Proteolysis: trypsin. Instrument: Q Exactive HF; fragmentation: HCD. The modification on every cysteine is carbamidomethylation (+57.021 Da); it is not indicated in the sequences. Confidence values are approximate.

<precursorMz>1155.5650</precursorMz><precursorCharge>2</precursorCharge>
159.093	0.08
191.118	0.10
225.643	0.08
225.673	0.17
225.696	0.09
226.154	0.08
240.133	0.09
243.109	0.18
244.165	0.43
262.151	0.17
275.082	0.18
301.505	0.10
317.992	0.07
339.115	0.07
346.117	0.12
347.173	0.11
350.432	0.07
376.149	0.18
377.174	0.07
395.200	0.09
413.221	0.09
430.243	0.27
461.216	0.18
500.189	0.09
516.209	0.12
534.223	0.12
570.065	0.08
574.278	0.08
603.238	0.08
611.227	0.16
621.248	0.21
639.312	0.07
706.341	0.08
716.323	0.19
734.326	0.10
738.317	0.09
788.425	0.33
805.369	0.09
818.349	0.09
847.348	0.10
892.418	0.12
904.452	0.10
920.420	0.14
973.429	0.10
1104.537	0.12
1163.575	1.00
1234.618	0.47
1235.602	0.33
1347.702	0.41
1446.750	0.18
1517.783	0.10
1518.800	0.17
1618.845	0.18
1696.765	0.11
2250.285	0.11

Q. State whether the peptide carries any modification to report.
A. No, there is none to report.

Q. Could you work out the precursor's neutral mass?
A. Subtract 1.00728 from the m/z and multiply the result by 2: 2309.115 Da.

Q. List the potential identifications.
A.
#1 AFQNCATAVLAPYDGTSLWPK [99%]

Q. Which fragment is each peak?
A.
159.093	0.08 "imm(W)"
191.118	0.10 "a2"
225.643	0.08 "none"
225.673	0.17 "none"
225.696	0.09 "none"
226.154	0.08 "y2-H2O"
240.133	0.09 "none"
243.109	0.18 "internal QN"
244.165	0.43 "y2"
262.151	0.17 "none"
275.082	0.18 "internal NC"
301.505	0.10 "none"
317.992	0.07 "none"
339.115	0.07 "none"
346.117	0.12 "internal NCA"
347.173	0.11 "b3"
350.432	0.07 "none"
376.149	0.18 "internal PYD"
377.174	0.07 "none"
395.200	0.09 "none"
413.221	0.09 "y3-NH3"
430.243	0.27 "y3"
461.216	0.18 "b4"
500.189	0.09 "none"
516.209	0.12 "none"
534.223	0.12 "internal PYDGT"
570.065	0.08 "none"
574.278	0.08 "none"
603.238	0.08 "b5-H2O"
611.227	0.16 "none"
621.248	0.21 "b5"
639.312	0.07 "none"
706.341	0.08 "none"
716.323	0.19 "none"
734.326	0.10 "none"
738.317	0.09 "none"
788.425	0.33 "y7"
805.369	0.09 "none"
818.349	0.09 "none"
847.348	0.10 "b8-NH3"
892.418	0.12 "none"
904.452	0.10 "none"
920.420	0.14 "none"
973.429	0.10 "none"
1104.537	0.12 "none"
1163.575	1.00 "y10"
1234.618	0.47 "y11"
1235.602	0.33 "none"
1347.702	0.41 "y12"
1446.750	0.18 "y13"
1517.783	0.10 "y14"
1518.800	0.17 "none"
1618.845	0.18 "y15"
1696.765	0.11 "none"
2250.285	0.11 "none"